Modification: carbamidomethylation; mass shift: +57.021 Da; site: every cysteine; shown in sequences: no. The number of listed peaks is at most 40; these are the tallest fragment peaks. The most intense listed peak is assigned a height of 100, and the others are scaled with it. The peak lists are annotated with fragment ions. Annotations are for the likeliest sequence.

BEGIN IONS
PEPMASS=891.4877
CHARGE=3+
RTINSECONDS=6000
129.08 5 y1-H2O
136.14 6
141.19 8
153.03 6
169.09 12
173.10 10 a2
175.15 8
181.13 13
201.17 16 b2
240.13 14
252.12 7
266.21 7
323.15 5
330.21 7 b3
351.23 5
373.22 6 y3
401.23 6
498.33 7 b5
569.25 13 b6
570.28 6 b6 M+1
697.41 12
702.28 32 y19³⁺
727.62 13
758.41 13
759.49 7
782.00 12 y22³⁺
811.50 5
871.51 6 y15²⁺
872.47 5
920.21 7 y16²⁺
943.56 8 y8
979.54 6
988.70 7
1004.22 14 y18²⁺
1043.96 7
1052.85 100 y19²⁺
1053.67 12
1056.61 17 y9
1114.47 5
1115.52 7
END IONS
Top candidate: AEEPAAPPAPSKEEVLLGEIRDLLK
Match confidence: probable
Mods: none
Formula: C119H198N30O39
Monoisotopic mass: 2671.4432 Da
Precursor mass error: -0.7 ppm
Backbone bonds with an ion: 10 of 24
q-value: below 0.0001
Order taken from the database: A1-E2, P4-A5, P8-A9, S11-L16, G18-D22, L23-K25

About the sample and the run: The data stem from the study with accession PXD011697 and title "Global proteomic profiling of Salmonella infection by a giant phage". Source organism: Salmonella phage SPN3US. Digestion of the proteins employed trypsin. The instrument used was Orbitrap Fusion Lumos. Low-resolution MS/MS; allow 0.5 m/z on fragment masses.